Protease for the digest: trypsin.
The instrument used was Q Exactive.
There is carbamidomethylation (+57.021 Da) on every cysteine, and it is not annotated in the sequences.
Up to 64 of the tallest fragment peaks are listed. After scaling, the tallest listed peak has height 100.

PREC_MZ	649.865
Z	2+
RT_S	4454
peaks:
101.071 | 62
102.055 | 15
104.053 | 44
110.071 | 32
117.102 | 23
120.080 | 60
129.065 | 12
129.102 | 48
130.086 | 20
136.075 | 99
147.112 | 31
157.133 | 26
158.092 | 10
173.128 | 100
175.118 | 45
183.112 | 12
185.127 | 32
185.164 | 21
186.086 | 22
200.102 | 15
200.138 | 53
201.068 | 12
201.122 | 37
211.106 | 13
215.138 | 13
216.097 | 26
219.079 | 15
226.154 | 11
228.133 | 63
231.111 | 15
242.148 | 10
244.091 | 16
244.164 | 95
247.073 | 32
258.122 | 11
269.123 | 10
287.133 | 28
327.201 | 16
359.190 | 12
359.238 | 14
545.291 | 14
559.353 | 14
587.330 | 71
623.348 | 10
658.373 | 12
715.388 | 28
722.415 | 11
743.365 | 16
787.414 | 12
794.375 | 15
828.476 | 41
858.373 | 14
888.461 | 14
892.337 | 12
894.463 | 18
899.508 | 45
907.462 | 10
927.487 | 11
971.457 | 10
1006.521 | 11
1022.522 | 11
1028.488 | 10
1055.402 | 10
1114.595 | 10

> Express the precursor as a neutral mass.
1297.715 Da, calculated as (m/z − 1.00728) × 2.

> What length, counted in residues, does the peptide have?
The peptide has 12 residues.

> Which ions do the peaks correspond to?
175.118 (y1), 359.238 (y3), 587.330 (y5), 715.388 (y6), 828.476 (y7), 899.508 (y8), 1114.595 (y10), 185.127 (b2), 158.092 (y1-NH3), 157.133 (a2), 244.164 (a3), 269.123 (internal ASQ-H2O), 287.133 (internal ASQ), 101.071 (Q immonium), 104.053 (M immonium)

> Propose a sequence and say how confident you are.
LASQALQPMALR (secure, 99%)
Probable second peptide in the scan: MDYTEISVDPK [z=2] - 147.112 (y1), 247.073 (b2), 359.190 (y3), 545.291 (y5), 658.373 (y6), 787.414 (y7), 888.461 (y8)